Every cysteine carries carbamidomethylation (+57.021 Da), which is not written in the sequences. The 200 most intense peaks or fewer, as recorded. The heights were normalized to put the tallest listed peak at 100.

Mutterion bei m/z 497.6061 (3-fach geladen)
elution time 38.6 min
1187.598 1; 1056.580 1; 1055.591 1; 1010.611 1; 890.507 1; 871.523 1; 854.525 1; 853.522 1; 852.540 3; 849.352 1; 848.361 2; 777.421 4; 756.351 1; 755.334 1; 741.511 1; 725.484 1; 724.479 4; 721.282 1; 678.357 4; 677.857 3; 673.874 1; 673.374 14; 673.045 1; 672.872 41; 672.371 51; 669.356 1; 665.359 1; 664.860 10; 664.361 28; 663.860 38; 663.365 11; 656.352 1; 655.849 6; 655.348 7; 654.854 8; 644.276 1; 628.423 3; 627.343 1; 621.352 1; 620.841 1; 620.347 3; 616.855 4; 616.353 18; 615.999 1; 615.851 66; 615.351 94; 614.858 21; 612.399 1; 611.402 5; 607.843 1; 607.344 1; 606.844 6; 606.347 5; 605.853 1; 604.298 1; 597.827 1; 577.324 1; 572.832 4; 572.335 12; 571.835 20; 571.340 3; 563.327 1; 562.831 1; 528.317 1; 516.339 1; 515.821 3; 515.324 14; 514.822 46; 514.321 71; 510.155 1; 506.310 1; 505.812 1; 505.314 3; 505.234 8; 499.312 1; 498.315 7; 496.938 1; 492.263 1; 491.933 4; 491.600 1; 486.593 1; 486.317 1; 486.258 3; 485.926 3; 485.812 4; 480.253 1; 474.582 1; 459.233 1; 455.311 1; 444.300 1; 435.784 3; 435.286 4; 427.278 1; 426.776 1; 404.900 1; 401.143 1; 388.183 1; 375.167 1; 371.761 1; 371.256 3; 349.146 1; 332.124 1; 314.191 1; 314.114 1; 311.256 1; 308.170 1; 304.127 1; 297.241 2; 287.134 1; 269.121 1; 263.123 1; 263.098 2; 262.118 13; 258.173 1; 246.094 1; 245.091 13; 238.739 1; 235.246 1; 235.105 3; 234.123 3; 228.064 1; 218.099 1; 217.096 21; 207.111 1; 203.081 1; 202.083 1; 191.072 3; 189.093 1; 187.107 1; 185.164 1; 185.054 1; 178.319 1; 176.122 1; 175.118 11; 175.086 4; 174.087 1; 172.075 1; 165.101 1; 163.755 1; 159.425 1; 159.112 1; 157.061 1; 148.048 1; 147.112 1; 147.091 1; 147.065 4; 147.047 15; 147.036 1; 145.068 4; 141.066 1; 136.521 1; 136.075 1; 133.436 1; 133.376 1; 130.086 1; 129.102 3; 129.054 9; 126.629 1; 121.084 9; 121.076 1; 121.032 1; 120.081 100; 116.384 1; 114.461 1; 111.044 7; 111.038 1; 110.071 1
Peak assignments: y1 +R = 175.12; y3 +LR = 444.30; y4^2+ +A = 258.17; y5 +L = 628.42; y6 +L = 741.51; y6^2+ = 371.26; y7^2+ +Q = 435.29; y8^2+ +T = 485.81; y9^2+ +G = 514.32; y10^2+ +N[Deamidated] = 571.84; y11^2+ +S = 615.35; y12^2+ +N = 672.37; b2 +FN = 262.12; b3 +S = 349.15; y2-NH3 = 314.19; y3-NH3 = 427.28; y5-NH3 = 611.40; y6-NH3 = 724.48; y7-NH3 = 852.54; y7-NH3^2+ = 426.78; y9-NH3 = 1010.61; y9-H2O^2+ = 505.31; y10-H2O^2+ = 562.83; y11-H2O^2+ = 606.35; y12-H2O^2+ = 663.37; y12-NH3^2+ = 663.86; b2-NH3 = 245.09; b3-NH3 = 332.12; a2 = 234.12; prec-H2O^3+ = 491.60; prec-NH3^3+ = 491.93; internal NS-CO = 174.09; internal NS = 202.08; internal GTQ = 287.13; F immonium = 120.08; F immonium isotope = 121.08; y1 isotope = 176.12; b2-NH3 isotope = 246.09; b2 isotope = 263.12; y6^2+ isotope = 371.76; y7^2+ isotope = 435.78; y8^2+ isotope = 486.32; prec-NH3^3+ isotope = 492.26; y9-H2O^2+ isotope = 505.81; y9-H2O^2+ 2nd isotope = 506.31; y9^2+ isotope = 514.82; y9^2+ 2nd isotope = 515.32; y9^2+ 3rd isotope = 515.82; y10-H2O^2+ isotope = 563.33; y10^2+ isotope = 572.34; y10^2+ 2nd isotope = 572.83; y11-H2O^2+ isotope = 606.84; y11-H2O^2+ 2nd isotope = 607.34; y11-H2O^2+ 3rd isotope = 607.84; y11^2+ isotope = 615.85; y11^2+ 2nd isotope = 616.35; y11^2+ 3rd isotope = 616.86; y12-NH3^2+ isotope = 664.36; y12-NH3^2+ 2nd isotope = 664.86; y12-NH3^2+ 3rd isotope = 665.36; y12^2+ isotope = 672.87; y12^2+ 2nd isotope = 673.37; y12^2+ 3rd isotope = 673.87; y6-NH3 isotope = 725.48
Peptide candidates:
1) FNSN[Deamidated]GTQLLALRR - 99%
Modifications: deamidation on N4
Chemical formula: C64H107N21O20
Calculated mass: 1489.8001 Da
Precursor mass error: -2.4 ppm
Source protein: DDB1- and CUL4-associated factor 5 (DCAF5, Q96JK2)
Protein positions: 241-253
Organism: Homo sapiens
Neutral mass: 1489.796 Da
Residues the ladder does not order: L11-R12

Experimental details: The sample was obtained from Homo sapiens. The digesting enzyme was trypsin. For these spectra the fragmentation method was HCD.